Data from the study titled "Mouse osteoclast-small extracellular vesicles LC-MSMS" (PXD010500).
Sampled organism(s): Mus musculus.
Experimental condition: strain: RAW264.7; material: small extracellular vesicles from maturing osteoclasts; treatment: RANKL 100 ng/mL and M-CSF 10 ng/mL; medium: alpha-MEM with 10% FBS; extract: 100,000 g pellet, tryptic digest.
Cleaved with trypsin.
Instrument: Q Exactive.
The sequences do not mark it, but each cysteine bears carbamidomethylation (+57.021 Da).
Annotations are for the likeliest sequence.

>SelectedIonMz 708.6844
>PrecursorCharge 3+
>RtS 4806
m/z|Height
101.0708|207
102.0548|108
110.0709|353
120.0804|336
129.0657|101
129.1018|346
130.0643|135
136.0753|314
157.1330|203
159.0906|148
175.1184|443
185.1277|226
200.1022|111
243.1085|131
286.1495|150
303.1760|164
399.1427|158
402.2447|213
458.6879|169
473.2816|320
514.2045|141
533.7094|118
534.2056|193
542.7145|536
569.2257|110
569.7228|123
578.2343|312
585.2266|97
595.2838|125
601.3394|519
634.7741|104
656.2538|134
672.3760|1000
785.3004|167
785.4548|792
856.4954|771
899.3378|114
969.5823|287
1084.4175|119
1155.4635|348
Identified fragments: 175.1184 -> y1 +R, 303.1760 -> y2 +Q, 402.2447 -> y3 +V, 473.2816 -> y4 +A, 601.3394 -> y5 +Q, 672.3760 -> y6 +A, 785.4548 -> y7 +L, 856.4954 -> y8 +A, 969.5823 -> y9 +L, 399.1427 -> b3 +CTH, 585.2266 -> b4 +W, 656.2538 -> b5 +A, 785.3004 -> b6 +E, 899.3378 -> b8 +GG, 514.2045 -> b9^2 +Q, 1084.4175 -> b10 +G, 542.7145 -> b10^2, 1155.4635 -> b11 +A, 578.2343 -> b11^2, 634.7741 -> b12^2 +L, 286.1495 -> y2-17, 533.7094 -> b10-18^2, 534.2056 -> b10-17^2, 569.2257 -> b11-18^2, 569.7228 -> b11-17^2, 129.0657 -> internal GA, 157.1330 -> internal AL-28, 185.1277 -> internal AL, 200.1022 -> internal AQ, 243.1085 -> internal GGQ, 101.0708 -> immonium Q, 102.0548 -> immonium E, 110.0709 -> immonium H, 159.0906 -> immonium W
Possible identities:
1) CTHWAEGGQGALALAQAVQR (0.99)
Chemical formula: C90H142N30O28S | Monoisotopic mass: 2123.0331 Da | Precursor error: -0.8 ppm | Bond coverage: 16 of 19 | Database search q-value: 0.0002 | Source protein: C-1-tetrahydrofolate synthase, cytoplasmic (Mthfd1, Q922D8) | Position in protein: 785-804 | Species: Mus musculus | Neutral mass: 2123.031 Da | Residues whose order the peaks leave open: C1-H3